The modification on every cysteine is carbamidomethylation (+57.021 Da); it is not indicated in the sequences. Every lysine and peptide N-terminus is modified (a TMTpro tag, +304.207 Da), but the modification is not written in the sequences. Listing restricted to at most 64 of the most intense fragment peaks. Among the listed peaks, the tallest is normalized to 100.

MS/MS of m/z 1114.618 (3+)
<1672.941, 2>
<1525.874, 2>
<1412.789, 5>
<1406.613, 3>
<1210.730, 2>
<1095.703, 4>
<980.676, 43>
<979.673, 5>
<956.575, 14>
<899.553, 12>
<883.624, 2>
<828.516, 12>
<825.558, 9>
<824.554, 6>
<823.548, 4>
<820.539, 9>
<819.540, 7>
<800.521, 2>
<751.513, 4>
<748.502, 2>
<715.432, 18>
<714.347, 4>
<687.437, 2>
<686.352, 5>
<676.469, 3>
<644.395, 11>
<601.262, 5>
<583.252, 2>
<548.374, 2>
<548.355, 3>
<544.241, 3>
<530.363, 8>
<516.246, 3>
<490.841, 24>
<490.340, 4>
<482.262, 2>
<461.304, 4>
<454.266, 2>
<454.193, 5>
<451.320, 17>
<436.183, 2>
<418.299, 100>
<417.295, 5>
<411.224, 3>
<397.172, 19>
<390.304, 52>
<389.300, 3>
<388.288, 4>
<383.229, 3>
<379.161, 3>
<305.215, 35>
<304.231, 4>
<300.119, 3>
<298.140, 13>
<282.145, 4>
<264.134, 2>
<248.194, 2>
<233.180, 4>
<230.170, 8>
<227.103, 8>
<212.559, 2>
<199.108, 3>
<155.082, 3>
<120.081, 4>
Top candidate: IPEALAGPPSDFGLFLSDDDPKK (99%)
PTMs: only the fixed ones
Elemental formula: C135[13C]21H244N28[15N]6O45
Matched intensity: 78%
Bonds covered: 14 of 22
Observed mass: 3340.832 Da
Interpreted peaks: immonium F at 120.081; GP internal at 155.082; PE-CO internal at 199.108; PE internal at 227.103; PPS-H2O internal at 264.134; PPS internal at 282.145; PEA internal at 298.140; PSD internal at 300.119; intact tag at 305.215; a1+ at 390.304; PPSD internal at 397.172; PEAL internal at 411.224; b1+ at 418.299; y1+ at 451.320; PEALA internal at 482.262; y3++ at 490.841; PK internal at 530.363; PPSDF internal at 544.241; y4++ at 548.355; PPSDFG internal at 601.262; b3+ at 644.395; a4+ at 687.437; b4+ at 715.432; a5+ at 800.521; b5+ at 828.516; y2+ at 883.624; b6+ at 899.553; b7+ at 956.575; y3+ at 980.676; y4+ at 1095.703; y5+ at 1210.730; y7+ at 1412.789; y8+ at 1525.874; y9+ at 1672.941

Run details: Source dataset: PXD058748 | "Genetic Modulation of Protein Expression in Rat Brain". Sample origin: Rattus norvegicus. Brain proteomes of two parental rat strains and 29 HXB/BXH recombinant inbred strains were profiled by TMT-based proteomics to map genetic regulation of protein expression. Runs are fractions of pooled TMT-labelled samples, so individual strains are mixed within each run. Whole brain lysed in urea, Lys-C and trypsin digestion, 11-plex or 16-plex TMT labelling, offline basic reversed-phase fractionation, acidic LC-MS/MS on Orbitrap Fusion. Sample conditions: material: whole brain. The proteins were cleaved with trypsin. Instrument: Orbitrap Fusion; fragmentation: HCD.